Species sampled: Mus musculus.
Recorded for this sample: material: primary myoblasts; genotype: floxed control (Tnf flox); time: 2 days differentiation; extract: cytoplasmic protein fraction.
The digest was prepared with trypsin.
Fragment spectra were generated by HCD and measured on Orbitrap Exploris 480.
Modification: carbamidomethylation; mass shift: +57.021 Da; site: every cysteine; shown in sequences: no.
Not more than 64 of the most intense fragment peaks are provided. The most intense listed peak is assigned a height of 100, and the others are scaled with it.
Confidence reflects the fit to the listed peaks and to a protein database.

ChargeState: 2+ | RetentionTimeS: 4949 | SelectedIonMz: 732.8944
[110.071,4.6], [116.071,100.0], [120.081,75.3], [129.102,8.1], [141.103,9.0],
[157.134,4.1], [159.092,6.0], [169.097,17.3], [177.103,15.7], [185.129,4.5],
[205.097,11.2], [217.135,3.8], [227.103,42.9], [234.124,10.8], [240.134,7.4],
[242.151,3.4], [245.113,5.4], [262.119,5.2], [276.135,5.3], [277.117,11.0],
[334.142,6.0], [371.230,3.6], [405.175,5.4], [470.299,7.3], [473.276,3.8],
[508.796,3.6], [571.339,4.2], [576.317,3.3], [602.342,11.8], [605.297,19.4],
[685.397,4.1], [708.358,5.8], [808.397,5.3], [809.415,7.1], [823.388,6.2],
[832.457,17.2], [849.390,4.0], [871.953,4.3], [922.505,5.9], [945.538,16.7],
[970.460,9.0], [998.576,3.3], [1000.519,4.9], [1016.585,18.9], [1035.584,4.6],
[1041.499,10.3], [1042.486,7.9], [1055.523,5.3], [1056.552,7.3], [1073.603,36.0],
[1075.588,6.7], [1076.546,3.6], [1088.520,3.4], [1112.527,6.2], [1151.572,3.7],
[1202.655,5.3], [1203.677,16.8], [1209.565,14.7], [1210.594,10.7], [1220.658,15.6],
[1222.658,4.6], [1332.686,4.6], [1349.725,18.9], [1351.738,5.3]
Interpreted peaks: 116.071 = y1 | 120.081 = immonium F | 227.103 = y2-H2O | 1073.603 = b10 | 1349.725 = b12 | 1016.585 = b9 | 832.457 = b7 | 945.538 = b8 | 177.103 = int GF-CO | 1220.658 = b11 | 205.097 = int GF | 277.117 = int FE | 234.124 = int NF-CO | 240.134 = b2-H2O | 470.299 = b4 | 334.142 = int GFE | 245.113 = y2 | 1202.655 = b11-H2O | 276.135 = int AGF | 262.119 = int NF | 1332.686 = b12-NH3 | 185.129 = int LA | 571.339 = b5 | 157.134 = int LA-CO | 685.397 = b6 | 473.276 = b8(2+) | 508.796 = b9(2+) | 1076.546 = y10-H2O | 371.230 = b3 | 242.151 = int LAG | 998.576 = b9-H2O
ID: KEIVTNFLAGFEP (prob. 99%)
Chemical formula: C69H105N15O20 | Monoisotopic mass: 1463.7660 Da | Bonds covered: 10 of 12 | Specificity: one end was not made by the enzyme | Order taken from the database: K1-I3